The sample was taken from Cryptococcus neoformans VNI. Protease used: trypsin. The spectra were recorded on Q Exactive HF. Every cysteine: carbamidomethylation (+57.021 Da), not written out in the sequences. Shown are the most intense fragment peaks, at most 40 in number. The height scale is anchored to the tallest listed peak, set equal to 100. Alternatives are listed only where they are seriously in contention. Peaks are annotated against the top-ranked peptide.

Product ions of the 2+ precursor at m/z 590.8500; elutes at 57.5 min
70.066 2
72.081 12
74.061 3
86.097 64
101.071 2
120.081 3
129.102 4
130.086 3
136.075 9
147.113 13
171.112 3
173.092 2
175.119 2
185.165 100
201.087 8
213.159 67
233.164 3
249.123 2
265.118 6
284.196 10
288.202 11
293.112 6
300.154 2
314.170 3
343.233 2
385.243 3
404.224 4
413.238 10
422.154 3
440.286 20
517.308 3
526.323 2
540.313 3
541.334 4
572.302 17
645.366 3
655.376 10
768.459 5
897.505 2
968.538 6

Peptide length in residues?
Length: 11 residues.

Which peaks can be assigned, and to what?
{"147.113": "y1", "343.233": "y3", "440.286": "y4", "541.334": "y5", "655.376": "y6", "768.459": "y7", "897.505": "y8", "968.538": "y9", "213.159": "b2", "284.196": "b3", "413.238": "b4", "526.323": "b5", "129.102": "y1-H2O", "130.086": "y1-NH3", "185.165": "a2", "385.243": "a4", "171.112": "internal VA", "173.092": "internal AE-CO", "201.087": "internal AE", "300.154": "internal VAE", "314.170": "internal AEI", "70.066": "immonium P", "72.081": "immonium V", "74.061": "immonium T", "86.097": "immonium L/I"}

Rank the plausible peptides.
IVAEINTPPVK
P(correct): 99%
Next best: n/a

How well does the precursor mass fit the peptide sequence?
With a calculated m/z of 590.8504, the error comes to -0.7 ppm.

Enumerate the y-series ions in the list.
y1, y3, y4, y5, y6, y7, y8 and y9.

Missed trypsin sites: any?
None were missed.

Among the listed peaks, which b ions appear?
b2, b3, b4 and b5.